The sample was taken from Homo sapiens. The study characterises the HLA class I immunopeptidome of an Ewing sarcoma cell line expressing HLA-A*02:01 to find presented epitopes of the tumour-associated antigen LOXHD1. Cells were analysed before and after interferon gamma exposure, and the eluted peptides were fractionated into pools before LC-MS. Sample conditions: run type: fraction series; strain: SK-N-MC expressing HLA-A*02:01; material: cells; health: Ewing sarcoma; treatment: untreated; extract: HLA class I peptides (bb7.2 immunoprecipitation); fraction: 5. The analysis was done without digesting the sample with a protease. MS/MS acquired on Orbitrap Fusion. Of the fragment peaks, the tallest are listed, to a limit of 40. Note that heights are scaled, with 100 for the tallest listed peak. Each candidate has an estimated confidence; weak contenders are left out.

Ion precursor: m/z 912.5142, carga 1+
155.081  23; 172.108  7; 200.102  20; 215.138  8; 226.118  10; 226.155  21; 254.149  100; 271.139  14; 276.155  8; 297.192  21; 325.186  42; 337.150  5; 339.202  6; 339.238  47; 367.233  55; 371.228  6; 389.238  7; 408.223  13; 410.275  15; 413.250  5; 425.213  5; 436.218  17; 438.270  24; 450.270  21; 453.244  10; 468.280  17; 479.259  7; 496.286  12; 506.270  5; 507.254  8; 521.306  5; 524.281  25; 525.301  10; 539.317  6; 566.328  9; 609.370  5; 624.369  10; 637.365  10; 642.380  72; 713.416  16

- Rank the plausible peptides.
  * AQAPGVITGV [0.99]

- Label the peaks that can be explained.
  172.108 = a2, 200.102 = b2, 226.118 = APG internal, 254.149 = PGV internal, 271.139 = b3, 276.155 = y3, 325.186 = APGV internal, 367.233 = PGVI internal, 371.228 = y4-18, 389.238 = y4, 425.213 = b5, 468.280 = PGVIT internal, 496.286 = a6, 506.270 = b6-18, 507.254 = b6-17, 524.281 = b6, 525.301 = PGVITG internal, 609.370 = a7, 624.369 = y7-18, 637.365 = b7, 642.380 = y7, 713.416 = y8

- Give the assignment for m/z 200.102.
  The peak at m/z 200.102 is assigned to b2, which represents the first 2 residues (AQ), charge 1+.

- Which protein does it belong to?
  Poly(U)-binding-splicing factor PUF60 (PUF60, Q9UHX1), residues 374 to 383.